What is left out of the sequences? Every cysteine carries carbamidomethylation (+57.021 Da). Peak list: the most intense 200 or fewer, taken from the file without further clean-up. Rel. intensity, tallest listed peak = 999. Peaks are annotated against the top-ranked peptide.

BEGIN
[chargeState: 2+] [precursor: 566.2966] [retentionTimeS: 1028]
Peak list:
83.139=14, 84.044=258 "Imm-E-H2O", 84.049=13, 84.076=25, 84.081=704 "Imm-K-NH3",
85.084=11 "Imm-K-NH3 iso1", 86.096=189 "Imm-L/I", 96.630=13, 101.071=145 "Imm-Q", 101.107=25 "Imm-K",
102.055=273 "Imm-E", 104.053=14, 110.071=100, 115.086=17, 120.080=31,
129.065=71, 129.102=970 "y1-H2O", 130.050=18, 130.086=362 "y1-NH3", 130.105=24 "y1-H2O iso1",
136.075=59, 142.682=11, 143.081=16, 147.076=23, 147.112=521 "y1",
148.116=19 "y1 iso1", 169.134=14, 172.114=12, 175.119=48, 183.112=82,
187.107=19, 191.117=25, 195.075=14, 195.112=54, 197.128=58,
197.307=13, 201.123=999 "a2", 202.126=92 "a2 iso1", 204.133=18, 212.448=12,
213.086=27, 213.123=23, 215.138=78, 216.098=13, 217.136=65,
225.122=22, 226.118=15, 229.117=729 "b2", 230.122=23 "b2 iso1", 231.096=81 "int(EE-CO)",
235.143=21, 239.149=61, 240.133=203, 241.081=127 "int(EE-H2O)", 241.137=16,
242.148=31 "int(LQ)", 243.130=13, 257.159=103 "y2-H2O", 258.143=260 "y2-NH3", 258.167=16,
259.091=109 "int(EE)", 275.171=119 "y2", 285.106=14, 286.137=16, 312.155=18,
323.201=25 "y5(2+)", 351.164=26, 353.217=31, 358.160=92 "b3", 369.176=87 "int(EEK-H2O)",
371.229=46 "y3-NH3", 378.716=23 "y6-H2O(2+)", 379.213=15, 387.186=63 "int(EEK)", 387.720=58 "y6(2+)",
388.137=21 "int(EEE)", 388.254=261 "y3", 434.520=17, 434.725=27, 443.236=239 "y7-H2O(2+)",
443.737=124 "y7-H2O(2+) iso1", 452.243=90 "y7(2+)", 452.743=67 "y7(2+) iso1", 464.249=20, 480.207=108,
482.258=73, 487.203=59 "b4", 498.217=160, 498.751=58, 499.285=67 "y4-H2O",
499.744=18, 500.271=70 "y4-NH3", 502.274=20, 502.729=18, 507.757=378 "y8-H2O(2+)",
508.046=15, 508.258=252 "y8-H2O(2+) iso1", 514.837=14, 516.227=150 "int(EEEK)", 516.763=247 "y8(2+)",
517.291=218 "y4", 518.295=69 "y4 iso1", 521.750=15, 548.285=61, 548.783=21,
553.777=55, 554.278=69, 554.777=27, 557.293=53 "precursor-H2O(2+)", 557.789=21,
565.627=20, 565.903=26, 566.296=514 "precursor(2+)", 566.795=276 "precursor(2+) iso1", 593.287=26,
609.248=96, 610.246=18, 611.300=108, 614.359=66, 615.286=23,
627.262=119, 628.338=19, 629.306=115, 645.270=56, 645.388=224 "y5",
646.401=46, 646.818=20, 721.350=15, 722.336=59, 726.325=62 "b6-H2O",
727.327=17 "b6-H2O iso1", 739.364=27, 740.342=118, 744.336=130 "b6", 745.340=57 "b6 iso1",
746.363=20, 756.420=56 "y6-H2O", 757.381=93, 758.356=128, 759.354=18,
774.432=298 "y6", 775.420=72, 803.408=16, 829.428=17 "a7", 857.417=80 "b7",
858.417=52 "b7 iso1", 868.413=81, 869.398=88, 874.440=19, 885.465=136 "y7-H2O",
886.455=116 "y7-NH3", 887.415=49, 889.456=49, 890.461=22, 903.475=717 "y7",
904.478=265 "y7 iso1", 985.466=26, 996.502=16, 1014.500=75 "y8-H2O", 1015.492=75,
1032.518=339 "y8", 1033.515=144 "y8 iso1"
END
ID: VEEEKELQK (near certain, 99%)
PTMs: none | Formula: C48H82N12O19 | Theoretical neutral mass: 1130.5819 Da | Precursor error: -2.9 ppm | Intensity explained: 76% | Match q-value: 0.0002 | From protein: Coatomer subunit beta (MEDL_36362, A0A8S3SQH0) | Location: 670-678 | Organism: Mytilus edulis

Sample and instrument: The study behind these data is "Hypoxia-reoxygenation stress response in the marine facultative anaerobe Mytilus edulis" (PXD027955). The sample was sourced from Mytilus edulis. The sample: material: digestive gland mitochondria; extract: phosphoprotein enrichment; treatment: hypoxia-reoxygenation (10 min anoxia, 15 min reoxygenation). Peptides were produced with trypsin as the protease. Mass spectrometer used: Q Exactive.